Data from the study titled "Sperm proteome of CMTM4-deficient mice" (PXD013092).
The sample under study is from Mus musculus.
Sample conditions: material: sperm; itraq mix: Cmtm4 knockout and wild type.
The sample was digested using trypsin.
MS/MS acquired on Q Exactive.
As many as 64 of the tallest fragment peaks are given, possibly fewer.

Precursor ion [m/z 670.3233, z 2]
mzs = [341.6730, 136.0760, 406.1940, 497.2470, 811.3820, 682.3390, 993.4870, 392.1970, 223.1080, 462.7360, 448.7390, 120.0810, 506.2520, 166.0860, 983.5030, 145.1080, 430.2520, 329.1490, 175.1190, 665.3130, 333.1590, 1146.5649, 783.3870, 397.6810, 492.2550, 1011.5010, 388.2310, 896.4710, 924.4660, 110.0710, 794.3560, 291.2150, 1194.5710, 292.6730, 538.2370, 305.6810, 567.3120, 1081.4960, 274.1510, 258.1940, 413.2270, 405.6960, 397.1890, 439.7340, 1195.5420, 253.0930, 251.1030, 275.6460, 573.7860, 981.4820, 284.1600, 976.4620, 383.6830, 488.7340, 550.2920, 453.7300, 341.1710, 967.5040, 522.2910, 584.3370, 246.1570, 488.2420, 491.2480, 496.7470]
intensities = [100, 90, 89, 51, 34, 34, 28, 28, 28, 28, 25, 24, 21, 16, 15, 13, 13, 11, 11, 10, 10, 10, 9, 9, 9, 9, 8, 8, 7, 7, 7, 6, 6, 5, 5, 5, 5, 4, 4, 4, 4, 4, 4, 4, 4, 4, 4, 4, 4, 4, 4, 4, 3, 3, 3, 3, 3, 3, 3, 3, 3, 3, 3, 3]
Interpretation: (itraq4)-ERHDELSYF
Conf.: confident, 99%
PTMs: an iTRAQ 4-plex tag on the N-terminus | Formula: C57[13C]3H86N15[15N]O19 | Precursor error: -0.4 ppm | Intensity explained: 80% | Backbone bonds with an ion: 8 of 8 | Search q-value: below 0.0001 | Protein match: Cystatin-B (Cstb, Q62426) | Protein's organism: Mus musculus | Order not fixed by the main ion series: none
Peak identities: {"b4++": 341.6730, "immonium Y": 136.0760, "b5++": 406.1940, "b7-H2O++": 497.2470, "b5+": 811.3820, "b4+": 682.3390, "b7-H2O+": 993.4870, "internal-SY-CO": 223.1080, "b6++": 462.7360, "immonium F": 120.0810, "b7++": 506.2520, "y1+": 166.0860, "a7+": 983.5030, "tag ion": 145.1080, "b2+": 430.2520, "y2+": 329.1490, "b4-NH3+": 665.3130, "b4-NH3++": 333.1590, "a5+": 783.3870, "b5-NH3++": 397.6810, "b7+": 1011.5010, "a6+": 896.4710, "b6+": 924.4660, "immonium H": 110.0710, "b5-NH3+": 794.3560, "internal-RHDE": 538.2370, "b3+": 567.3120, "b1+": 274.1510, "b2-NH3+": 413.2270, "b5-H2O++": 397.1890, "internal-HD": 253.0930, "internal-SY": 251.1030, "b6-H2O++": 453.7300, "a1+": 246.1570}